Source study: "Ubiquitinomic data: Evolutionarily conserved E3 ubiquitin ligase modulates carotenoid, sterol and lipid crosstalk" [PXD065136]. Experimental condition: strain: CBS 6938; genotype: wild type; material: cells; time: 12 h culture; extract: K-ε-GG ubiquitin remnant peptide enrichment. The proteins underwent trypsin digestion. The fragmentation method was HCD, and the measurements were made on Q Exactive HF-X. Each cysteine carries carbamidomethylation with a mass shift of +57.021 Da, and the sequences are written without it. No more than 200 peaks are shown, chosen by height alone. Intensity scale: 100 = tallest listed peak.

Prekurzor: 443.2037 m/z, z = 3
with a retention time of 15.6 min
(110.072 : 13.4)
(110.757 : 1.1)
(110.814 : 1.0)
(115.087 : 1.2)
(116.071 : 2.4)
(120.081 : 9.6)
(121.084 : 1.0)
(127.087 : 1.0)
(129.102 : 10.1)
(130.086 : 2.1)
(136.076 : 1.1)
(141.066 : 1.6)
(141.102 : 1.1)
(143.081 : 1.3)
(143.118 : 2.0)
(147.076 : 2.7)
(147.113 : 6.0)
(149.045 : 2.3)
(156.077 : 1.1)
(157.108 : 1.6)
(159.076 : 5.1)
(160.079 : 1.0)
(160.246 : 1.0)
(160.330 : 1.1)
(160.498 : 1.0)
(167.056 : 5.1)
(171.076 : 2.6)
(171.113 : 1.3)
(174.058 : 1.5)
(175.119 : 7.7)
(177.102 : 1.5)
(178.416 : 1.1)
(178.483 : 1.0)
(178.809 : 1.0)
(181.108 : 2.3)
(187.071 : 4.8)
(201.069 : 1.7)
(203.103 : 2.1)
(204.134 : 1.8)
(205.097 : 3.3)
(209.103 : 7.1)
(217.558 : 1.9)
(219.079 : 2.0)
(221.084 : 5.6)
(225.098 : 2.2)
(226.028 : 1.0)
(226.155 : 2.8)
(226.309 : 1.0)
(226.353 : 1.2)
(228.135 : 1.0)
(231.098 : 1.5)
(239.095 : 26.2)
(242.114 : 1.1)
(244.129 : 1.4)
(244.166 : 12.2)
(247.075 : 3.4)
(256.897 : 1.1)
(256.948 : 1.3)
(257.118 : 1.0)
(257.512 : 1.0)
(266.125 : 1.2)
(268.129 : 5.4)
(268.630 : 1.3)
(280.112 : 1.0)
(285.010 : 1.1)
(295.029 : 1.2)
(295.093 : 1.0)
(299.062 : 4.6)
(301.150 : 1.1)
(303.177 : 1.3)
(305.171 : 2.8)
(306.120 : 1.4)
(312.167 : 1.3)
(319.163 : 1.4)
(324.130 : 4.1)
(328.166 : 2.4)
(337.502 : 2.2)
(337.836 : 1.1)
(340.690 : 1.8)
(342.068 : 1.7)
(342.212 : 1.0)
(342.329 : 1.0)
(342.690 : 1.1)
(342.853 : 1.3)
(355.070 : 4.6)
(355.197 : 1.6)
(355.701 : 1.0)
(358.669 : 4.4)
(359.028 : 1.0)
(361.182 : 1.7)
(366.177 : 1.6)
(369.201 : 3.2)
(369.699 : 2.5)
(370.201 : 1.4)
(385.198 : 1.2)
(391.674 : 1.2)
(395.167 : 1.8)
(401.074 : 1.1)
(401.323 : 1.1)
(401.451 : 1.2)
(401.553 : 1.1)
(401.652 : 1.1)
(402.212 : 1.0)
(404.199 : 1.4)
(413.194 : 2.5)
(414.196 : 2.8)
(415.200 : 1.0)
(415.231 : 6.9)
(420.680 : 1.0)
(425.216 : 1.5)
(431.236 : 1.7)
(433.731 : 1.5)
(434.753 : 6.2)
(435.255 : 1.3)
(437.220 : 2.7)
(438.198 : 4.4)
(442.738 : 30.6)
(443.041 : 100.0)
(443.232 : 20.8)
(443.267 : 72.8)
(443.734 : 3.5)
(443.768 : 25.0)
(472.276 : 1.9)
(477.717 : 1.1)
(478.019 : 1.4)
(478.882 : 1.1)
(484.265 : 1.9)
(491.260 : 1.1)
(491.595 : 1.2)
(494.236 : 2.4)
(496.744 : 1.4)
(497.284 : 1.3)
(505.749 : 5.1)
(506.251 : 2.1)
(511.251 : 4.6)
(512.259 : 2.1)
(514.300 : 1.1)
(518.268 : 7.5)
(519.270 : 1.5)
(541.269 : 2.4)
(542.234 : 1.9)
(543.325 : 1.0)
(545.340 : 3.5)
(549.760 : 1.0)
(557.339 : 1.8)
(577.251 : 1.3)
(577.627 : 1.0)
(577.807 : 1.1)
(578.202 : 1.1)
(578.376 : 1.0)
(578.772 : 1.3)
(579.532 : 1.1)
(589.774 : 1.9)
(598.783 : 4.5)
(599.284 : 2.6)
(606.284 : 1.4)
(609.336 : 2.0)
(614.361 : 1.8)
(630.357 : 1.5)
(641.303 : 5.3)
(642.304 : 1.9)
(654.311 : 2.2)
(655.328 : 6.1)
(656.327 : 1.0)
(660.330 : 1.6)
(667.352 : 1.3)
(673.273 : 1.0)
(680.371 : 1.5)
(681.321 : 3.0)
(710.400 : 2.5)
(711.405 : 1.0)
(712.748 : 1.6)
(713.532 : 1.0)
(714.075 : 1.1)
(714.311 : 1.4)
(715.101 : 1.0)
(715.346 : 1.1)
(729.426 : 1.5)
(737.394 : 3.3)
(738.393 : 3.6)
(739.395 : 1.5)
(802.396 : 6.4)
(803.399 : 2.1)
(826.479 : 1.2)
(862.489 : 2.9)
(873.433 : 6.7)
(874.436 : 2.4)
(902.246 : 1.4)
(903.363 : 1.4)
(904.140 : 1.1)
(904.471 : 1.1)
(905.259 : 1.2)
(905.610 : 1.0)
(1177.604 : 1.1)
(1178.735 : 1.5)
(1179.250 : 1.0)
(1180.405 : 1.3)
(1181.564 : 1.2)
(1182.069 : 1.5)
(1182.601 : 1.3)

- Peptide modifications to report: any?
  None.

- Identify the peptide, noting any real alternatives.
  MDAHAFHSQQR
Reliability: 99%

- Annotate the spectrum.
  175.119  y1
303.177  y2
431.236  y3
518.268  y4
655.328  y5
328.166  y5++
802.396  y6
873.433  y7
437.220  y7++
505.749  y8++
337.502  y8+++
541.269  y9++
361.182  y9+++
598.783  y10++
247.075  b2
673.273  b6
577.251  b10++
157.108  y1-H2O
319.163  y5-H2O++
496.744  y8-H2O++
589.774  y10-H2O++
219.079  a2
324.130  int. DAH
395.167  int. DAHA
110.072  H immonium
120.081  F immonium
121.084  F immonium M+1
337.836  y8+++ M+1
506.251  y8++ M+1
519.270  y4 M+1
599.284  y10++ M+1
656.327  y5 M+1
803.399  y6 M+1
874.436  y7 M+1
Apparently also in the isolation window: FGAHVEPK (2+, m/z 442.73): y1 147.113, b2 205.097, y2 244.166, b4 413.194, y4 472.276, b5 512.259, y5 609.336, b6 641.303, y6 680.371, y7 737.394